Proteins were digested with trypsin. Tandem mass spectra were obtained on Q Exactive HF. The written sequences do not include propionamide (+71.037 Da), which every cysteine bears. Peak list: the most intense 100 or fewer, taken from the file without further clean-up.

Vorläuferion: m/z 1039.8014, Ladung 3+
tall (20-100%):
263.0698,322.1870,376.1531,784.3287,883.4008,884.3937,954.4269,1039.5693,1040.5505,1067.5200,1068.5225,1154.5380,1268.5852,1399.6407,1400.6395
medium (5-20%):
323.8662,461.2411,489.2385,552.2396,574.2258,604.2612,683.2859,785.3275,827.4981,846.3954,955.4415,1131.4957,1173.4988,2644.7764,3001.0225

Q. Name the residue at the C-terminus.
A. The residue is arginine (R).

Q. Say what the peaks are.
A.
m/z 322.1870: y2 +FR
m/z 552.2396: y4 +DD
m/z 683.2859: y5 +M
m/z 784.3287: y6 +T
m/z 883.4008: y7 +V
m/z 954.4269: y8 +A
m/z 1067.5200: y9 +L
m/z 1154.5380: y10 +S
m/z 1268.5852: y11 +N
m/z 1399.6407: y12 +M
m/z 263.0698: b2 +M(ox)D
m/z 376.1531: b3 +L
m/z 489.2385: b4 +I
m/z 604.2612: b5 +D
m/z 846.3954: b7 +LE
m/z 1173.4988: b10-H2O
m/z 461.2411: a4
m/z 785.3275: y6 isotope
m/z 1068.5225: y9 isotope
m/z 1400.6395: y12 isotope

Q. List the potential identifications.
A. M(ox)DLIDLEDETIDAEVMNSLAVTMDDFR
How sure: 99%
Alternatives: n/a

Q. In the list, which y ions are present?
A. y2, y4, y5, y6, y7, y8, y9, y10, y11 and y12.